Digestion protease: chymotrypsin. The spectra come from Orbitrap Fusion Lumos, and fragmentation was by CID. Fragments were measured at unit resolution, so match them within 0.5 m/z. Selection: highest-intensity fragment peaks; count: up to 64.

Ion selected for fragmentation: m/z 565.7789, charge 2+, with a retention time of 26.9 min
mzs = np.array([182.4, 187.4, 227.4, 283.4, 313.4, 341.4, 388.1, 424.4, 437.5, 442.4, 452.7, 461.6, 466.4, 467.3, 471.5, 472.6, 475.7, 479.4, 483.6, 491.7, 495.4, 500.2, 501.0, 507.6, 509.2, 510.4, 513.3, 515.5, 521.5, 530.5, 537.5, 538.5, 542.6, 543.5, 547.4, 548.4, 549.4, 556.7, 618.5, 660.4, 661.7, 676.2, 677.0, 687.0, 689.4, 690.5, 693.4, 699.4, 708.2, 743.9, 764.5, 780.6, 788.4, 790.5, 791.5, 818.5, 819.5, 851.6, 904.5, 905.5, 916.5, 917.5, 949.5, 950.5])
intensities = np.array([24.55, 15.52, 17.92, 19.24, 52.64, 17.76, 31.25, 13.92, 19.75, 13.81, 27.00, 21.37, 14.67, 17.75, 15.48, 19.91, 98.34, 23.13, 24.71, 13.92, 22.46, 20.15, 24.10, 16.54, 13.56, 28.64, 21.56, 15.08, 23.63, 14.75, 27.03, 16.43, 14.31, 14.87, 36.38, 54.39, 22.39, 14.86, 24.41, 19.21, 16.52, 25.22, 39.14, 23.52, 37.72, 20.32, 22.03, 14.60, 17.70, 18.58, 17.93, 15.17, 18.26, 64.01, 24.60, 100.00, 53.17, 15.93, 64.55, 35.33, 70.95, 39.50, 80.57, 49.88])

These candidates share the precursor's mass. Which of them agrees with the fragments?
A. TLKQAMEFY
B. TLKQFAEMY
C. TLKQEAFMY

The answer is TLKQFAEMY, option B.

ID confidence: secure, 99%
Identified fragments: 818.5 b7 | 949.5 b8 | 916.5 y7 | 819.5 b7 13C | 313.4 y2 | 950.5 b8 13C | 917.5 y7 13C | 689.4 b6 | 618.5 b5 | 513.3 y4 | 690.5 b6 13C | 660.4 y5 | 788.4 y6 | 471.5 b4 | 515.5 y8^2 | 556.7 p-H2O^2